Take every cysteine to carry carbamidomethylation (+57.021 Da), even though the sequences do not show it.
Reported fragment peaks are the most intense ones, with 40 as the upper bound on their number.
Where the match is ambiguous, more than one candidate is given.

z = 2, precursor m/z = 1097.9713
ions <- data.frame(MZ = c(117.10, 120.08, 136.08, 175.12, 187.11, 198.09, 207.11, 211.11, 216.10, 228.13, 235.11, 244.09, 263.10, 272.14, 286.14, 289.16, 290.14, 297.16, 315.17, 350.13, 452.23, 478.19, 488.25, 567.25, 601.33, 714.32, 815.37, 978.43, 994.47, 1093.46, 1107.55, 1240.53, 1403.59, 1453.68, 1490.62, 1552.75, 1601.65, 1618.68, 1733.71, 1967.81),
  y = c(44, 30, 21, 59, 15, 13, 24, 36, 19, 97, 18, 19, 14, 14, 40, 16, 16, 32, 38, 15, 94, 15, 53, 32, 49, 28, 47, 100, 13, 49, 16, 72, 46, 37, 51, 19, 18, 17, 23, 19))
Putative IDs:
1. VQSFDQSYFDYTFDYNR (99%)
Modified residues: none; Elemental formula: C101H131N23O33; Theoretical neutral mass: 2193.9280 Da; Precursor mass error: +0.0 ppm; Matched intensity: 78%; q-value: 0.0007; Observed mass: 2193.928 Da; Residues the ladder does not order: V1-Q2
Assigned peaks: 120.08 [imm. F], 136.08 [imm. Y], 175.12 [y1], 198.09 [internal QS-H2O], 207.11 [internal SF-CO], 211.11 [b2-NH3], 216.10 [internal QS], 228.13 [b2], 235.11 [internal SF], 244.09 [internal DQ], 263.10 [internal FD], 272.14 [y2-NH3], 289.16 [y2], 297.16 [b3-H2O], 315.17 [b3], 350.13 [internal SFD], 452.23 [y3], 478.19 [internal QSFD], 567.25 [y4], 714.32 [y5], 815.37 [y6], 978.43 [y7], 1093.46 [y8], 1240.53 [y9], 1403.59 [y10], 1490.62 [y11], 1601.65 [y12-NH3], 1618.68 [y12], 1733.71 [y13], 1967.81 [y15]

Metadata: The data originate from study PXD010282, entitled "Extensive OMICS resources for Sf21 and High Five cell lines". Species listed for the study: Spodoptera frugiperda and Trichoplusia ni. Recorded for this sample: strain: Sf21; material: cells; extract: tryptic peptides, high pH reversed-phase prefractionated; method: MaxQuant Andromeda peak list, HCD FTMS. Protease used: trypsin. The software merged each recognised isotope cluster into one peak at charge 1.